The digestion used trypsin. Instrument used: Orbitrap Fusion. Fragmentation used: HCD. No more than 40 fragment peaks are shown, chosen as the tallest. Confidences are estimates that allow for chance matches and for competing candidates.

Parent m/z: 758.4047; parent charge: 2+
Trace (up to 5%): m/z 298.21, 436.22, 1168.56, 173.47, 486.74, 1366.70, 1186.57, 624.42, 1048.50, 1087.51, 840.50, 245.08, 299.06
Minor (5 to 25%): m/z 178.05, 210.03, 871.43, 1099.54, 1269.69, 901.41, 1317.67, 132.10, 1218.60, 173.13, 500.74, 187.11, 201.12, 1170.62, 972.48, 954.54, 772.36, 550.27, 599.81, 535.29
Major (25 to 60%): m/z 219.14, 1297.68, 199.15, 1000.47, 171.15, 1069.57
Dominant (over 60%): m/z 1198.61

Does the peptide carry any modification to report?
None.

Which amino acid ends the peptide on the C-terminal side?
The residue is leucine or isoleucine (L/I).

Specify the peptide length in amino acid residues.
14 amino acid residues.

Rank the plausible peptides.
- VVVGIRDTNDEVSL (99%)

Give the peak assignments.
132.10 -> y1, 219.14 -> y2, 1048.50 -> y9, 1218.60 -> y11, 1317.67 -> y12, 199.15 -> b2, 298.21 -> b3, 624.42 -> b6, 840.50 -> b8, 954.54 -> b9, 1069.57 -> b10, 535.29 -> b10 2+, 1198.61 -> b11, 599.81 -> b11 2+, 1297.68 -> b12, 201.12 -> y2-H2O, 1366.70 -> b13-H2O, 171.15 -> a2, 1170.62 -> a11, 1269.69 -> a12, 187.11 -> internal VS, 245.08 -> internal DE

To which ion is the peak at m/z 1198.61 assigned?
It is b11 at m/z 1198.61: the first 11 residues (VVVGIRDTNDE), charge 1+.

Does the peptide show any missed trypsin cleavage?
1, namely after R6.